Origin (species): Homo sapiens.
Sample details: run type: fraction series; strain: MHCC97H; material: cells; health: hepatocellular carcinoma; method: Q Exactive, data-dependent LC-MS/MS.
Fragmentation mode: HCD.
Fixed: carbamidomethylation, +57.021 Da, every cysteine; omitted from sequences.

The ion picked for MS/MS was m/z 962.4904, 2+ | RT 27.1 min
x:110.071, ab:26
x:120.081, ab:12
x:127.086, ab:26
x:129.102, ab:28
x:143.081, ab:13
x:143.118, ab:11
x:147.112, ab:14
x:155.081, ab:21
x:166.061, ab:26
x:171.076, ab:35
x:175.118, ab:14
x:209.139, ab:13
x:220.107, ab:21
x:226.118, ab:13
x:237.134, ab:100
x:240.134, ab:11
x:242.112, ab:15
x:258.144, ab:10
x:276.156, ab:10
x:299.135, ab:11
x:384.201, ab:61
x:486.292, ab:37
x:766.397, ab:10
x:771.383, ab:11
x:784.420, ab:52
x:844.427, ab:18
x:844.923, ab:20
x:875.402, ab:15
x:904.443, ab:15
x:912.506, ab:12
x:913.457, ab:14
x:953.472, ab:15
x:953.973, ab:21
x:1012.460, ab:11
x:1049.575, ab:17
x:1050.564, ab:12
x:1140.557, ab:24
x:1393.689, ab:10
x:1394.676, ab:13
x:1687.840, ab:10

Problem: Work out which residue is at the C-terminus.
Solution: K (lysine).

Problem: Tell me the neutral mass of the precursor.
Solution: 1922.966 Da = 2 × (m/z − 1.00728).

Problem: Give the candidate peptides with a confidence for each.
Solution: VHFFTQDHKPSNPLEK
Confidence: 0.99

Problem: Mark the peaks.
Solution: 110.071: imm H, 120.081: imm F, 129.102: y_1-H2O+, 147.112: y_1+, 209.139: a_2+, 237.134: b_2+, 258.144: y_2-H2O+, 276.156: y_2+, 299.135: internal PSN, 384.201: b_3+, 486.292: y_4+, 784.420: y_7+, 844.427: y_14++, 844.923: y_14++ M+1, 875.402: b_7+, 904.443: y_15-NH3++, 912.506: y_8+, 953.472: precursor-H2O++, 953.973: precursor-NH3++, 1012.460: b_8+, 1049.575: y_9+, 1140.557: b_9+, 1393.689: y_12+, 1687.840: y_14+

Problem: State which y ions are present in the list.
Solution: y1, y2, y4, y7, y8, y9, y12 and y14.